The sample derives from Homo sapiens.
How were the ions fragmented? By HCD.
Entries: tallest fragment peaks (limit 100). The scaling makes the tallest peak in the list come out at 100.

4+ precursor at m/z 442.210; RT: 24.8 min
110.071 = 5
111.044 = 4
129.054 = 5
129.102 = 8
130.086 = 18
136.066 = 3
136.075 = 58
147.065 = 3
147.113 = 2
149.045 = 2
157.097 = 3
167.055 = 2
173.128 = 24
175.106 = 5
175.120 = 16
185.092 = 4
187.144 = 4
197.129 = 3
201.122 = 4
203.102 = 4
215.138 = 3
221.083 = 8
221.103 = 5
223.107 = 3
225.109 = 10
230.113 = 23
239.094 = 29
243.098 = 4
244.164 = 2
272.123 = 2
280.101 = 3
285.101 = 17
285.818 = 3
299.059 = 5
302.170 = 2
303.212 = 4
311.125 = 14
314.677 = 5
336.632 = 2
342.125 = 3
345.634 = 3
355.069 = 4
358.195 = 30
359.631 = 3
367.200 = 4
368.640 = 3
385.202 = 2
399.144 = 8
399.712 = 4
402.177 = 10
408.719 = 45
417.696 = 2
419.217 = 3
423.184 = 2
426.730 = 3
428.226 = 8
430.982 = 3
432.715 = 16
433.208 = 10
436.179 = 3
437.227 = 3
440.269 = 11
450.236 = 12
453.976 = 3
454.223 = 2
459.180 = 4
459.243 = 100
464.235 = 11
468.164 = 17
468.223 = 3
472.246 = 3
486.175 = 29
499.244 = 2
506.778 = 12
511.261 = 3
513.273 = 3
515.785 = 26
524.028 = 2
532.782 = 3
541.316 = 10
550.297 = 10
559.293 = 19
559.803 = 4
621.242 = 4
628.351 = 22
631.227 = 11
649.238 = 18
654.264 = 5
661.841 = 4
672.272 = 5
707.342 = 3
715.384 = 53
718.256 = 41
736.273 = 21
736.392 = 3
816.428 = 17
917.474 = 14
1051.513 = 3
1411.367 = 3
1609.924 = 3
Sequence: M[+15.9949]HGGSYSLTTSSTHKR
Confidence: almost certain
Modifications: oxidation on M1
Formula: C72H116N24O26S
Monoisotopic mass: 1764.8213 Da
Matched intensity: 70%
Taxon: Homo sapiens
Residues whose order the peaks leave open: M1-H2
Ion assignments: 175.120 is y1 | 303.212 is y2 | 440.269 is y3 | 541.316 is y4 | 628.351 is y5 | 314.677 is y5 2+ | 715.384 is y6 | 358.195 is y6 2+ | 816.428 is y7 | 408.719 is y7 2+ | 917.474 is y8 | 459.243 is y8 2+ | 515.785 is y9 2+ | 559.293 is y10 2+ | 285.101 is b2 | 342.125 is b3 | 399.144 is b4 | 486.175 is b5 | 649.238 is b6 | 736.273 is b7 | 368.640 is b7 2+ | 399.712 is y7-H2O 2+ | 450.236 is y8-H2O 2+ | 506.778 is y9-H2O 2+ | 550.297 is y10-H2O 2+ | 221.103 is b2-CH4SO | 468.164 is b5-H2O | 631.227 is b6-H2O | 672.272 is b7-CH4SO | 718.256 is b7-H2O | 359.631 is b7-H2O 2+ | 621.242 is a6 | 173.128 is internal SL-CO | 175.106 is internal TT-CO | 185.092 is internal TT-H2O | 187.144 is internal LT-CO | 197.129 is internal LT-H2O | 201.122 is internal SL | 203.102 is internal TT | 215.138 is internal LT | 302.170 is internal SLT | 110.071 is immonium H | 136.075 is immonium Y